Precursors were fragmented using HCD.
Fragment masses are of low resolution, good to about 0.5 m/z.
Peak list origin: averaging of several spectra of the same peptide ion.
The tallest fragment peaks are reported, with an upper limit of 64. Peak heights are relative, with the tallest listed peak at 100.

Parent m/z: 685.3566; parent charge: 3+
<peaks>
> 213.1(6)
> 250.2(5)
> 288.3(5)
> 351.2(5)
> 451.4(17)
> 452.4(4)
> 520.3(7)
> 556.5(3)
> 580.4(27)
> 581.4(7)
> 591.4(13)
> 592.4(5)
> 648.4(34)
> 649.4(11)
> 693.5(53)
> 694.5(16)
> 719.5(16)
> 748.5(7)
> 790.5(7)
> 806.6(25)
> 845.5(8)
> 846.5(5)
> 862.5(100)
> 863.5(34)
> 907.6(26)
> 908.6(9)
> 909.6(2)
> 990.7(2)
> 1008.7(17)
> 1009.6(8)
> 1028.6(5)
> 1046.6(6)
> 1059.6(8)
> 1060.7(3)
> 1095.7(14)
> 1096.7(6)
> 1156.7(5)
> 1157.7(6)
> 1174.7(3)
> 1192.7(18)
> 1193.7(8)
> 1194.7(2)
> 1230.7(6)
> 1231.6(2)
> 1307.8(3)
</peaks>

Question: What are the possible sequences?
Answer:
1. RYEAAGVDPSTTLLEYLR (high)

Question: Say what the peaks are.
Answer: y2 (288.3); y3 (451.4); y3+i (452.4); b4 (520.3); y4 (580.4); y4+i (581.4); b5 (591.4); b5+i (592.4); b6 (648.4); b6+i (649.4); y5 (693.5); y5+i (694.5); a7 (719.5); y6 (806.6); b8-17 (845.5); b8-17+i (846.5); b8 (862.5); b8+i (863.5); y7 (907.6); y7+i (908.6); y8-18 (990.7); y8 (1008.7); y8+i (1009.6); b10-18 (1028.6); b10 (1046.6); y9 (1095.7); y9+i (1096.7); y10-18 (1174.7); y10 (1192.7); y10+i (1193.7); b12-18 (1230.7); y11 (1307.8)

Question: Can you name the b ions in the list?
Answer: b4, b5, b6, b8 and b10.

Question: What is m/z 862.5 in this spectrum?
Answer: The peak at m/z 862.5 is b8: the first 8 residues (RYEAAGVD), charge 1+.

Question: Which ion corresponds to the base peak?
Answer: The ion observed at m/z 862.5 is b8. It represents the first 8 residues (RYEAAGVD), charge 1+.

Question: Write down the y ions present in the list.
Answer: y2, y3, y4, y5, y6, y7, y8, y9, y10 and y11.